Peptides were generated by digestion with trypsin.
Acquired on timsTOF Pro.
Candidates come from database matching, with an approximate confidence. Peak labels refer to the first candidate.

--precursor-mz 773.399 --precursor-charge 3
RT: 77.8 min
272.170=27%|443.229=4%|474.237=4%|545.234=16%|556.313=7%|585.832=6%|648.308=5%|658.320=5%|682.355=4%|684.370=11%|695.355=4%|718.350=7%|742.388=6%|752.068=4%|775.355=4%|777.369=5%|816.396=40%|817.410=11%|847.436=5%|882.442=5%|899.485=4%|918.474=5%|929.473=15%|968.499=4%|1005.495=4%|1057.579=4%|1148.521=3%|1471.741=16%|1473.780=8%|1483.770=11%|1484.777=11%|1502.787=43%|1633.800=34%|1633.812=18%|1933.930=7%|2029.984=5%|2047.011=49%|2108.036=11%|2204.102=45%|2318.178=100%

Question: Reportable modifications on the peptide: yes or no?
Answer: Yes, the peptide carries oxidation on M4.

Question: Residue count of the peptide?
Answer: 20 amino acid residues.

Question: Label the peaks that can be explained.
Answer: 272.170: y2, 443.229: int PVM[+15.9949]V, 474.237: int VM[+15.9949]VQ, 545.234: int PANFD, 556.313: b5, 585.832: y10^2, 648.308: y5, 684.370: b6, 695.355: b12^2, 752.068: prec-CH4SO^3, 816.396: y7, 847.436: b7, 918.474: b8, 929.473: y8, 1057.579: y9, 1148.521: b10, 1471.741: y13, 1484.777: b13-H2O, 1502.787: b13, 2029.984: b18-NH3, 2047.011: b18, 2108.036: y18, 2318.178: prec

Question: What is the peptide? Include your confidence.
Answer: LPVM[+15.9949]VQYADDLKLPANFDPR
Estimated probability: 99%

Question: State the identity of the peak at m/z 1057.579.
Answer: m/z 1057.579 is assigned as y9, that is, the last 9 residues (KLPANFDPR), charge 1+.

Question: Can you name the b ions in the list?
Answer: b5, b6, b7, b8, b10, b12, b13 and b18.